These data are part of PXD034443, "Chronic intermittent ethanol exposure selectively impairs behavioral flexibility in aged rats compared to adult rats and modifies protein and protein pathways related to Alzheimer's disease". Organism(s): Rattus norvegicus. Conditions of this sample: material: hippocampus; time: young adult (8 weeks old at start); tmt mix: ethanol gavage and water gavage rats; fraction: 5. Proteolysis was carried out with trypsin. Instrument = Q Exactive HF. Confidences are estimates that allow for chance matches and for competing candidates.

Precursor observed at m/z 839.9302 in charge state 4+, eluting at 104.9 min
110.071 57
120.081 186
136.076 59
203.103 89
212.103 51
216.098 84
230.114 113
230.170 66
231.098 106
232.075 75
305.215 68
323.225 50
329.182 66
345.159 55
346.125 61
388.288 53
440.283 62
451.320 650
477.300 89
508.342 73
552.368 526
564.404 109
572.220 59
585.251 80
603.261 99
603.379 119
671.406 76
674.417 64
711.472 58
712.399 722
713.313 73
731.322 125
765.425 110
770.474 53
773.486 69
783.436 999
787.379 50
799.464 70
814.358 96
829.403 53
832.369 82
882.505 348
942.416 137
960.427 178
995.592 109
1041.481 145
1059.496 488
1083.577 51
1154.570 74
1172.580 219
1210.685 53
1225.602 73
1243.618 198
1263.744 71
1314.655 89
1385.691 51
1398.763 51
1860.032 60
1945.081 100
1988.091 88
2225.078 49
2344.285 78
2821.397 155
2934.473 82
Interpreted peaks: 451.32 (y1 +K(tmtpro)), 552.37 (y2 +T), 712.40 (y3 +C(cam)), 783.44 (y4 +A), 882.51 (y5 +V), 995.59 (y6 +L), 1210.69 (y8 +SQ), 1398.76 (y10 +ST), 231.10 (b2 +TE), 346.13 (b3 +D), 603.26 (b6 +SGL), 731.32 (b7 +Q), 832.37 (b8 +T), 960.43 (b9 +Q), 1059.50 (b10 +V), 1172.58 (b11 +I), 1243.62 (b12 +A), 1314.66 (b13 +A), 1385.69 (b14 +A), 765.43 (y4-H2O), 585.25 (b6-H2O), 713.31 (b7-H2O), 814.36 (b8-H2O), 942.42 (b9-H2O), 1041.48 (b10-H2O), 1154.57 (b11-H2O), 1225.60 (b12-H2O), 203.10 (a2), 212.10 (QT-H2O internal), 216.10 (SQ internal), 230.11 (QT internal), 232.08 (C(cam)A internal), 329.18 (TQV internal), 345.16 (C(cam)AL internal), 305.22 (whole tag)
Peptide: TEDSGLQTQVIAAATQC(cam)ALSTSQLVAC(cam)TK(tmtpro)
How sure: 99%
Elemental formula: C133[13C]7H239N37[15N]2O51S2 | Precursor mass error: -0.2 ppm | Matched intensity: 75% | Backbone bonds with an ion: 19 of 28 | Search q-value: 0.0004 | Precursor neutral mass: 3355.692 Da